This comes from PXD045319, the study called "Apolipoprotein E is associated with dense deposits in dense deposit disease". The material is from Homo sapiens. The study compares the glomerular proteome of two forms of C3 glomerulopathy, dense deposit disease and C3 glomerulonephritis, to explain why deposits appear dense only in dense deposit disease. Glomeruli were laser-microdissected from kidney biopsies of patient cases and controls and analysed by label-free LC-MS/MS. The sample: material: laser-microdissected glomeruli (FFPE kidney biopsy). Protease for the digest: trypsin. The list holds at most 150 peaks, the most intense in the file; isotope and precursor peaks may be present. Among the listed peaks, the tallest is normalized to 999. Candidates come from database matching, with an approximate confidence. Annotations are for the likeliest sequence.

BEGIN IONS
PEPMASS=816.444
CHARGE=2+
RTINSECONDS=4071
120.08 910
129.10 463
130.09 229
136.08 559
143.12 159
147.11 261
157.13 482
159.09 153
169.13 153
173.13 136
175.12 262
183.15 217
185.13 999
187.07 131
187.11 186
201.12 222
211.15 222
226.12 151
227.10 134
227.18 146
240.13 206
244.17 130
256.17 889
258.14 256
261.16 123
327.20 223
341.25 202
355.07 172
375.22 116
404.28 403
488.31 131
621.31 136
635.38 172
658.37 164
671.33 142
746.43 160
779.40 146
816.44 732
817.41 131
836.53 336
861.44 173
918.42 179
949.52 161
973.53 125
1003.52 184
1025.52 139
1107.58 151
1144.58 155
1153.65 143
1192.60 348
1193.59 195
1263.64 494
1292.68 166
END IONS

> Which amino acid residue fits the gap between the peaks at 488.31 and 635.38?
Spacing 147.07 -> phenylalanine (F), residue mass 147.07.

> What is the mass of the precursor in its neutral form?
By the relation M = (m/z − 1.00728) × 2, M is 1630.873 Da.

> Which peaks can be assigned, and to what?
147.11: y1, 375.22: y3, 488.31: y4, 635.38: y5, 949.52: y7, 1192.60: y9, 1263.64: y10, 185.13: b2, 256.17: b3, 1144.58: b10, 129.10: y1-H2O, 130.09: y1-NH3, 258.14: y2-H2O, 157.13: a2, 187.07: int. AD, 261.16: int. FL, 327.20: int. AALA, 120.08: F immonium, 159.09: W immonium

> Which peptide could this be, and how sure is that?
LAALADQWQFLVQ[+0.9840]K, probability 98%

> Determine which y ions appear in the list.
y1, y3, y4, y5, y7, y9 and y10.

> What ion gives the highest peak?
The peak at m/z 185.13 comes from b2, that is, the first 2 residues (LA), charge 1+.